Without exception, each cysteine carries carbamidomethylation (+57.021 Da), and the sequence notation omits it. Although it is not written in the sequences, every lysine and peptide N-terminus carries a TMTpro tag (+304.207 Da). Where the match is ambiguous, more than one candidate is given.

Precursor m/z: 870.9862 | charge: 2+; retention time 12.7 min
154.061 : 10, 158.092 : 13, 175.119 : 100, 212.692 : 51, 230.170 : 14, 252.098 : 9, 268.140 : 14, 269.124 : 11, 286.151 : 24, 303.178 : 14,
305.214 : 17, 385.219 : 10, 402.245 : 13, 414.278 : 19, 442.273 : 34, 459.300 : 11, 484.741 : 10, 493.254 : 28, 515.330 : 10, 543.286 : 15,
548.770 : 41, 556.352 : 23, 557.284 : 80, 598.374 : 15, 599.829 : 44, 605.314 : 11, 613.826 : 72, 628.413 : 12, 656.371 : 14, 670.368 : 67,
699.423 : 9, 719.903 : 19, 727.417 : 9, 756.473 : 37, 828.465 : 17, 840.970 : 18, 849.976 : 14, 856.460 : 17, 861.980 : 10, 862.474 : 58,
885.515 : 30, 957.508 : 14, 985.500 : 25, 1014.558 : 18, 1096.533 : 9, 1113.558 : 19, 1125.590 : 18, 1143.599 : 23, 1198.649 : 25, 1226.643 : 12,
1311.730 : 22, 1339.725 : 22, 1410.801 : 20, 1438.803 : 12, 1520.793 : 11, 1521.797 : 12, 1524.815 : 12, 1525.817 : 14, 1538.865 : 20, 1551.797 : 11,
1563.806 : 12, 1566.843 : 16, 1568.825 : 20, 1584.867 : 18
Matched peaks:
y1 175.119
b6++ 557.284
b7++ 613.826
b8++ 670.368
precursor-NH3++ 862.474
b6-NH3++ 548.770
y6 756.473
b1 442.273
y7 885.515
b5++ 493.254
b5 985.500
a7 1198.649
y2-NH3 286.151
y9 1143.599
a8 1311.730
b8 1339.725
a10 1538.865
a9 1410.801
a1 414.278
b6 1113.558
b9++ 719.903
y9-H2O 1125.590
y8 1014.558
a4 828.465
b4 856.460
intact tag 305.214
b10 1566.843
b2 598.374
a5 957.508
y2 303.178
y1-NH3 158.092
y3 402.245
b9 1438.803
y5 628.413
b7 1226.643
b7-NH3++ 605.314
y3-NH3 385.219
y4 515.330
b5-NH3++ 484.741
precursor-H2O++ 861.980
b3 727.417
b6-NH3 1096.533
a3 699.423
Leading candidate: HREEEQLLVQR [99%]
Modifications: only the fixed ones; Calculated mass: 1739.9603 Da; Matched intensity: 75%; Bond coverage: 10 of 10; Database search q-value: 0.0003; Protein match: Protein bassoon (Bsn, O88778); Location: 2398-2408; Stretches of unproven order: none

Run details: Source species: Rattus norvegicus. The sample: material: whole brain. Proteins were cut into peptides with trypsin. Instrument = Orbitrap Fusion; fragmentation = HCD.